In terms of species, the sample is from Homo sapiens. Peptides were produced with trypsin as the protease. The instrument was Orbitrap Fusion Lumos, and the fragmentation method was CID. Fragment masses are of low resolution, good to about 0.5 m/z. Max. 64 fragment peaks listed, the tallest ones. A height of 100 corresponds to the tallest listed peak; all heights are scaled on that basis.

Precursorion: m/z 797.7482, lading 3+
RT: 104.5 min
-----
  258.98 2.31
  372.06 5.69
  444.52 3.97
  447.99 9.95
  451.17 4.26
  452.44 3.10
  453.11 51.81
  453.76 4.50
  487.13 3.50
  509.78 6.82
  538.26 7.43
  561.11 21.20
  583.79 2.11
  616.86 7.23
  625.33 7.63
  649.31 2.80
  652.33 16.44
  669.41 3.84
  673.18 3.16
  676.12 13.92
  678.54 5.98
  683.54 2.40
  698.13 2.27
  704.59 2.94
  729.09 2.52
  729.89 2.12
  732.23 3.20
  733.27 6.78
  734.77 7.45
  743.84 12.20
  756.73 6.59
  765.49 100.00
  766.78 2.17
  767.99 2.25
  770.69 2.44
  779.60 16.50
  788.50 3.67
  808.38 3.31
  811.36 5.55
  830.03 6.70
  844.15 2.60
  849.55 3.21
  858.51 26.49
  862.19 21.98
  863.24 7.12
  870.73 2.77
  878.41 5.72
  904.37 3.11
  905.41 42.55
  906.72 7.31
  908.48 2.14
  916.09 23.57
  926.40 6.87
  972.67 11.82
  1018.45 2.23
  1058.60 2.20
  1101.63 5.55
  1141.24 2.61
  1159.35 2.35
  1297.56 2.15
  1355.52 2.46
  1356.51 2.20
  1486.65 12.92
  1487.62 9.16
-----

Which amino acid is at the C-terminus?
K, that is, lysine.

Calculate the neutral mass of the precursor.
2390.223 Da; that is (m/z − 1.00728) times 3.

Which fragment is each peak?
{"447.99": "b3+", "451.17": "y1+", "453.11": "y6++", "509.78": "y7++", "538.26": "y2+", "561.11": "b4+", "616.86": "y9++", "652.33": "y3+", "676.12": "b5+", "734.77": "b13-H2O++", "743.84": "b13++", "765.49": "y12++", "808.38": "y5+", "830.03": "y13++", "844.15": "b7-H2O+", "858.51": "y14++", "862.19": "b7+", "863.24": "b7+ iso1", "905.41": "y6+", "916.09": "y15++", "972.67": "y16++", "1018.45": "y7+", "1101.63": "y18++", "1159.35": "b10+", "1355.52": "b12-H2O+", "1356.51": "b12-H2O+ iso1", "1486.65": "b13+", "1487.62": "b13+ iso1"}

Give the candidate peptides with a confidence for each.
(ac)-M(ox)EELDGEPTVTLIPGVNSK(tmtpro) - very high, 99%

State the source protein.
Nuclear pore complex protein Nup85 (NUP85, Q9BW27), residues 1 to 19.

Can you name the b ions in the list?
b3, b4, b5, b7, b10 and b13.

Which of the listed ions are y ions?
y1, y2, y3, y5, y6, y7, y9, y12, y13, y14, y15, y16 and y18.

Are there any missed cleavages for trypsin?
None were missed.